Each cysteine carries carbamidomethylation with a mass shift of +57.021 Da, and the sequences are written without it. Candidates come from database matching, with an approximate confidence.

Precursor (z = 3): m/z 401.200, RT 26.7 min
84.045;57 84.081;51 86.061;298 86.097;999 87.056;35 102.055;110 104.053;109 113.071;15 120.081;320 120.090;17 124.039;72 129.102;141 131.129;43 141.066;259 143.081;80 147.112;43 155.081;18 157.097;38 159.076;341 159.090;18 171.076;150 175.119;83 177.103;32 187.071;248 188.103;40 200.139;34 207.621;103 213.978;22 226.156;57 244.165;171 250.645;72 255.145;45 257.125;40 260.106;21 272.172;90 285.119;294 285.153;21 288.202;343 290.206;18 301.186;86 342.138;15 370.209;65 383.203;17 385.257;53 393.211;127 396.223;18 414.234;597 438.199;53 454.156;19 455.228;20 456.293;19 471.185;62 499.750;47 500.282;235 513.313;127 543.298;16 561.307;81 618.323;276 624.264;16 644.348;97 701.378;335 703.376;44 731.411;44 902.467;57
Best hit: GEP[+15.9949]GNIGFP[+15.9949]GPK (90%)
Modifications: oxidation on P3 and oxidation on P9
Molecular formula: C53H80N14O18
Explained intensity: 61%
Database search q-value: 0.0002
Precursor neutral mass: 1200.578 Da
Order not fixed by the main ion series: G1-E2, G4-N5
Fragment ions:
84.045;57[E-H2O immonium] 84.081;51[K-NH3 immonium] 86.061;298[unknown] 86.097;999[L/I immonium] 87.056;35[N immonium] 102.055;110[E immonium] 104.053;109[unknown] 113.071;15[unknown] 120.081;320[F immonium] 120.090;17[unknown] 124.039;72[unknown] 129.102;141[y1-H2O] 131.129;43[unknown] 141.066;259[unknown] 143.081;80[internal P[+15.9949]G-CO] 147.112;43[y1] 155.081;18[internal GP] 157.097;38[unknown] 159.076;341[a2] 159.090;18[unknown] 171.076;150[internal P[+15.9949]G] 175.119;83[unknown] 177.103;32[unknown] 187.071;248[b2] 188.103;40[unknown] 200.139;34[unknown] 207.621;103[y4++] 213.978;22[unknown] 226.156;57[y2-H2O] 244.165;171[y2] 250.645;72[unknown] 255.145;45[unknown] 257.125;40[unknown] 260.106;21[unknown] 272.172;90[unknown] 285.119;294[internal P[+15.9949]GN] 285.153;21[internal GNI] 288.202;343[unknown] 290.206;18[unknown] 301.186;86[y3] 342.138;15[unknown] 370.209;65[unknown] 383.203;17[unknown] 385.257;53[unknown] 393.211;127[unknown] 396.223;18[y4-H2O] 414.234;597[y4] 438.199;53[unknown] 454.156;19[b5-NH3] 455.228;20[unknown] 456.293;19[unknown] 471.185;62[b5] 499.750;47[y10-NH3++] 500.282;235[unknown] 513.313;127[unknown] 543.298;16[unknown] 561.307;81[y5] 618.323;276[y6] 624.264;16[b7-NH3] 644.348;97[unknown] 701.378;335[unknown] 703.376;44[unknown] 731.411;44[y7] 902.467;57[y9]

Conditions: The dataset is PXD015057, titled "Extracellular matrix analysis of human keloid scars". Organism of origin: Homo sapiens. Recorded for this sample: material: dermis (de-epithelialized skin); extract: 4 M guanidine hydrochloride (integral ECM fraction). Digestion: trypsin. Instrument = Q Exactive.